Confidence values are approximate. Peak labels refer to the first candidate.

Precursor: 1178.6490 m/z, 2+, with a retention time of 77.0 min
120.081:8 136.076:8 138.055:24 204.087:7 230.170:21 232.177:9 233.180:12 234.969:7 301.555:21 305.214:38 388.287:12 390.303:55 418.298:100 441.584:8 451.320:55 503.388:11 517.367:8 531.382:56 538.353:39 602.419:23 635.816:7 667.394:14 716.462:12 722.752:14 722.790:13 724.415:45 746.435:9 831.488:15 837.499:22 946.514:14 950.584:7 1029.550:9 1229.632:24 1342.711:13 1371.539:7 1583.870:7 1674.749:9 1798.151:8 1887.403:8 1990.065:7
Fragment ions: {"intact tag": 305.214, "a1": 390.303, "b1": 418.298, "y1": 451.320, "a2": 503.388, "b2": 531.382, "y2": 538.353, "b3": 602.419, "y3": 667.394, "b4": 716.462, "y4": 724.415, "b5": 831.488, "y5": 837.499, "b6": 946.514, "y6": 950.584, "b7-CH4SO": 1029.550, "b9-CH4SO": 1229.632, "b10-CH4SO": 1342.711}
Match: (tmtpro)-LIANDDM(ox)AELLLGESK(tmtpro)
Reliability: very high
Mods: a TMTpro tag on the N-terminus, oxidation on M7 and a TMTpro tag on K16 | Calculated mass: 2355.2853 Da | Matched intensity: 70%

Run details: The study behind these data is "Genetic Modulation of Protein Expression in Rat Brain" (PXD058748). The sample originates from Rattus norvegicus. Cleavage enzyme: trypsin. Spectra were acquired by HCD fragmentation; the instrument was Orbitrap Fusion.